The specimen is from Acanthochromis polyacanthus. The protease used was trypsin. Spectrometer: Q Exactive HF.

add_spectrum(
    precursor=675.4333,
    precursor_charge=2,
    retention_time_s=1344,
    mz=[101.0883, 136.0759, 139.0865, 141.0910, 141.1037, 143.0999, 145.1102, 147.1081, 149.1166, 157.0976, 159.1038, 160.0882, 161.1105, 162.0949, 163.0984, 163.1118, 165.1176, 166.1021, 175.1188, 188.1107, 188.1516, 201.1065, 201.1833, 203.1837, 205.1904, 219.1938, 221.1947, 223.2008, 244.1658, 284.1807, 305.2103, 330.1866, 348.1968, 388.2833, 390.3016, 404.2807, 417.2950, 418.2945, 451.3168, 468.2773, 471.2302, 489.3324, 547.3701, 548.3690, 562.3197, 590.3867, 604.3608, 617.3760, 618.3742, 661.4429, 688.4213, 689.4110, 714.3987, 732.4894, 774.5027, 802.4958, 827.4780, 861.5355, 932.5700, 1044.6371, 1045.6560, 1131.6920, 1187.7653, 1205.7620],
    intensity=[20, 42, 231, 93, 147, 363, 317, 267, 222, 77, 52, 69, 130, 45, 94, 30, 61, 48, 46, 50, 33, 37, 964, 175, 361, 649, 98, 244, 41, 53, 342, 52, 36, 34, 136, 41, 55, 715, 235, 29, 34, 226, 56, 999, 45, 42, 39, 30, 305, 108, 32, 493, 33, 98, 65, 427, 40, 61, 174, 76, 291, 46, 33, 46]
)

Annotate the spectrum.
451.32 -> y1 +K(itraq8), 548.37 -> y2 +P, 732.49 -> y4 +AL, 861.54 -> y5 +E, 932.57 -> y6 +A, 418.29 -> b1 +(itraq8)-L, 489.33 -> b2 +A, 618.37 -> b3 +E, 689.41 -> b4 +A, 802.50 -> b5 +L, 390.30 -> a1, 774.50 -> a5, 305.21 -> tag ion

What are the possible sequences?
(itraq8)-LAEALPK(itraq8) (0.99)

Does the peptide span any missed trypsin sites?
Missed cleavages: none.

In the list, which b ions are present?
b1, b2, b3, b4 and b5.

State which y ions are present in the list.
y1, y2, y4, y5 and y6.